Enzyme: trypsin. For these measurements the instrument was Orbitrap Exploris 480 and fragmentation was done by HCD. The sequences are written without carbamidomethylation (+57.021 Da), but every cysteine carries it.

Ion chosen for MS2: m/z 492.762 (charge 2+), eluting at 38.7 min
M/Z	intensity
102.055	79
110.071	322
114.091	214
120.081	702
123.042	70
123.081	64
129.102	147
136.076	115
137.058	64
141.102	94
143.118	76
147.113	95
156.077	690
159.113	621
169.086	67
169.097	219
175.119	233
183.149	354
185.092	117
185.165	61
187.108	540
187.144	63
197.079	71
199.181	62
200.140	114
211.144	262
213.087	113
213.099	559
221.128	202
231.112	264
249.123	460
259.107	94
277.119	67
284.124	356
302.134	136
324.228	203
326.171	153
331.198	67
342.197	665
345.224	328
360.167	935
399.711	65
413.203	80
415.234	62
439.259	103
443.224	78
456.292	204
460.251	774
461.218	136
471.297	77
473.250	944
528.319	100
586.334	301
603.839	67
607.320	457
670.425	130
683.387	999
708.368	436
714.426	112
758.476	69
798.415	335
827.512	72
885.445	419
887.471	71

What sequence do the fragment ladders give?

For precursor m/z 492.762 and charge 2+: neutral mass 983.509 Da.

y series, read from the C-terminus, starting from water plus a proton (19.018):
y1 156.077: +137.059 = H
y2 213.099: +57.022 = G
y3 360.167: +147.068 = F
y4 473.250: +113.083 = L/I
y5 586.334: +113.084 = L/I
y6 683.387: +97.053 = P
y7 798.415: +115.028 = D
y8 885.445: +87.030 = S
End of the y ladder to MH+: 99.07 = V

The b-ion series, read from the N-terminus, with a start of 1.007 (one proton):
b2 187.108: +186.101 = maybe S + V; order not shown
b3 302.134: +115.026 = D

The peptide assignment is VSDPIIFGH, for which the calculated mass is 983.508 Da. Caveat: nothing in these steps tells L from I.

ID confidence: almost certain, 99%
Annotation: {"156.077": "y1", "213.099": "y2", "360.167": "y3", "473.250": "y4", "586.334": "y5", "683.387": "y6", "342.197": "y6^2", "798.415": "y7", "399.711": "y7^2", "885.445": "y8", "443.224": "y8^2", "187.108": "b2", "302.134": "b3", "169.097": "b2-H2O", "284.124": "b3-H2O", "159.113": "a2", "183.149": "int. PI-CO", "185.092": "int. DP-CO", "211.144": "int. PI", "213.087": "int. DP", "324.228": "int. PII", "326.171": "int. DPI", "413.203": "int. SDPI", "471.297": "int. PIIF", "528.319": "int. PIIFG", "110.071": "H immonium", "120.081": "F immonium"}